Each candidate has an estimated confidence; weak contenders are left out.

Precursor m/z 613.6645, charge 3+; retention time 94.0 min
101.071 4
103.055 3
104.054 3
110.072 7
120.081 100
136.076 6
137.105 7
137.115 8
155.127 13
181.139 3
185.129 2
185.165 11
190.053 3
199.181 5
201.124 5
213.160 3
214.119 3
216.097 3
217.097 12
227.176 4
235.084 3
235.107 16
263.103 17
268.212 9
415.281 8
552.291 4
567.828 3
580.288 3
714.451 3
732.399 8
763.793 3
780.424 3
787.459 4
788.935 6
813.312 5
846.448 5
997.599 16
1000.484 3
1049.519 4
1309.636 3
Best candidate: FDLSQNHPLGMAIFLK[Label:13C(6)15N(2)]
How sure: almost certain, 99%
Modifications: a heavy SILAC label on K16
Molecular formula: C79[13C]6H131N19[15N]2O22S
Monoisotopic mass: 1837.9640 Da
Bonds covered: 9 of 15
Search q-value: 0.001
Source protein: Fatty acid synthase (FASN, P49327)
Peaks accounted for:
101.071 4 imm(Q)
103.055 3 n/a
104.054 3 imm(M)
110.072 7 imm(H)
120.081 100 imm(F)
136.076 6 n/a
137.105 7 n/a
137.115 8 y1-H2O
155.127 13 y1
181.139 3 n/a
185.129 2 AI internal
185.165 11 n/a
190.053 3 n/a
199.181 5 n/a
201.124 5 LS internal
213.160 3 n/a
214.119 3 n/a
216.097 3 SQ internal
217.097 12 n/a
227.176 4 n/a
235.084 3 n/a
235.107 16 a2
263.103 17 b2
268.212 9 y2
415.281 8 y3
552.291 4 n/a
567.828 3 y10++
580.288 3 n/a
714.451 3 n/a
732.399 8 y13++
763.793 3 n/a
780.424 3 y14-NH3++
787.459 4 y7
788.935 6 y14++
813.312 5 n/a
846.448 5 y15++
997.599 16 y9
1000.484 3 n/a
1049.519 4 n/a
1309.636 3 n/a

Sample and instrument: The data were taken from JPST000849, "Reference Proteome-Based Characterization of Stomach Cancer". The sample comes from Homo sapiens. Quantitative proteomic characterization of stomach (gastric) cancer cell lines using a SILAC-labelled reference proteome as an internal standard. Several gastric cancer cell lines (SNU-1, SNU-5, SNU-16, MKN-45, MKN-74) were analysed with replicates and peptide fractionation. Sample conditions: strain: SNU-1; material: cells; health: stomach cancer; fraction: fraction 7. For digestion, trypsin was used. Recorded with HCD fragmentation (instrument: Q Exactive).